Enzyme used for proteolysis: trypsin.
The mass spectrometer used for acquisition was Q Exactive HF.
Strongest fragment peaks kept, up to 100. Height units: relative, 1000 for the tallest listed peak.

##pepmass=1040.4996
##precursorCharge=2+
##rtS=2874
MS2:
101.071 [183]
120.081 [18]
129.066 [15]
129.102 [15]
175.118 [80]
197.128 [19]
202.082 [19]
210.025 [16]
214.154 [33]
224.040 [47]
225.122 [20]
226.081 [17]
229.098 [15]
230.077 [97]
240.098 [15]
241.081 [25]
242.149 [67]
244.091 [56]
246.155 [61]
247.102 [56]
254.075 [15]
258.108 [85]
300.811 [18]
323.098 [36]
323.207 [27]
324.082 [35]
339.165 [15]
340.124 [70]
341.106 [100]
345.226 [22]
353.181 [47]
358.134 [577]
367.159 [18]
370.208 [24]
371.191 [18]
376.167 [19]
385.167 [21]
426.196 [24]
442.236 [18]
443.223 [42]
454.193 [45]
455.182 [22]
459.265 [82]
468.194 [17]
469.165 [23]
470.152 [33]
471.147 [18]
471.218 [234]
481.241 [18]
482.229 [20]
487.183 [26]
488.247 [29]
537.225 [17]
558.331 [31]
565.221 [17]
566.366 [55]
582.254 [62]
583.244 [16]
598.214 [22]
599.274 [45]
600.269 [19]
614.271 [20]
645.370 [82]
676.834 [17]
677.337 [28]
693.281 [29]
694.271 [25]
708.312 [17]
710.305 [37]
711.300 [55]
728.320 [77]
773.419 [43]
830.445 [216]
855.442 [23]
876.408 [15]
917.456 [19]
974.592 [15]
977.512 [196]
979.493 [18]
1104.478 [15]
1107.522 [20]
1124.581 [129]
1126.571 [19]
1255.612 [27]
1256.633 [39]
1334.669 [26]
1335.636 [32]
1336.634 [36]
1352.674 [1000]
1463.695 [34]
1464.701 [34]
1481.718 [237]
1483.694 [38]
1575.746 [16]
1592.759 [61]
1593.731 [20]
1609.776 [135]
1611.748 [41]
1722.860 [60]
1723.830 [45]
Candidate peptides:
* NDQLQEPMFFGQSVNVAR	99%
PTMs: none | Elemental formula: C90H138N26O29S | Mass error: +0.1 ppm | Backbone bonds with an ion: 16 of 17 | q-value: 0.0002 | Precursor neutral mass: 2078.985 Da | Residues whose order the peaks leave open: N1-D2
Peak annotations:
1352.674 y12
358.134 b3
1481.718 y13
471.218 b4
830.445 y8
977.512 y9
101.071 imm(Q)
1609.776 y14
1124.581 y10
341.106 b3-NH3
230.077 b2
258.108 internal QE
459.265 y4
645.370 y6
175.118 y1
728.320 b6
340.124 b3-H2O
242.149 internal QL
582.254 b5-NH3
1592.759 y14-NH3
246.155 y2
1722.860 y15
244.091 internal DQ
711.300 b6-NH3
353.181 internal LQE-H2O
599.274 b5
454.193 b4-NH3
773.419 y7
443.223 a4
710.305 b6-H2O
1336.634 y12-NH3+i
1464.701 y13-NH3
1463.695 y13-H2O
214.154 internal QL-CO
1335.636 y12-NH3
558.331 y5
677.337 y12²⁺+i
1255.612 y11
1334.669 y12-H2O
370.208 internal QLQ
345.226 y3
376.167 internal PMF
202.082 a2
917.456 y16-NH3²⁺
371.191 internal LQE
442.236 y4-NH3
120.081 imm(F)
676.834 y12²⁺
708.312 internal PMFFGQ
229.098 internal PM
240.098 internal QE-H2O